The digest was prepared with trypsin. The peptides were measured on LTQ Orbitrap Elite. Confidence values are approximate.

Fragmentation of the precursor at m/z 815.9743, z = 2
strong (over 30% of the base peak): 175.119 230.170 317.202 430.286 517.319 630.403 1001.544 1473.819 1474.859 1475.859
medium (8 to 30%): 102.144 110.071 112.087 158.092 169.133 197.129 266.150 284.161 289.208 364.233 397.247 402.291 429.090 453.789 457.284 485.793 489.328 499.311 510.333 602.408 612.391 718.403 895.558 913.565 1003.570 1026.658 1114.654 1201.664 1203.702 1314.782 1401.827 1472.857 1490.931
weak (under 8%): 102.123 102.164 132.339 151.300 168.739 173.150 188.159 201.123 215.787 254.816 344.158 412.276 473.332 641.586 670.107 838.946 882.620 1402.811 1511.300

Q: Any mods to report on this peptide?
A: Yes - a TMT 6/10/11-plex tag on the N-terminus.

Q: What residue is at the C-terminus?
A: Arginine, symbol R.

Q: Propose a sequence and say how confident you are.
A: (+229.16)-SLSIPVSLLMGER (firm, 99%)

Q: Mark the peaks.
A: 175.119 is y1, 1001.544 is y9, 1201.664 is y11, 317.202 is b1, 430.286 is b2, 517.319 is b3, 630.403 is b4, 913.565 is b7, 158.092 is y1-NH3, 344.158 is y3-NH3, 412.276 is b2-H2O, 499.311 is b3-H2O, 612.391 is b4-H2O, 289.208 is a1, 402.291 is a2, 489.328 is a3, 602.408 is a4, 169.133 is internal-PV-CO, 197.129 is internal-PV, 201.123 is internal-LS, 266.150 is internal-PVS-H2O, 284.161 is internal-PVS, 397.247 is internal-SIPV, 112.087 is immonium R-NH3, 230.170 is whole tag

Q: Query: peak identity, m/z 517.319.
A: m/z 517.319 is assigned as b3, that is, the first 3 residues (SLS), charge 1+.

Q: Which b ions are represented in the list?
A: b1, b2, b3, b4 and b7.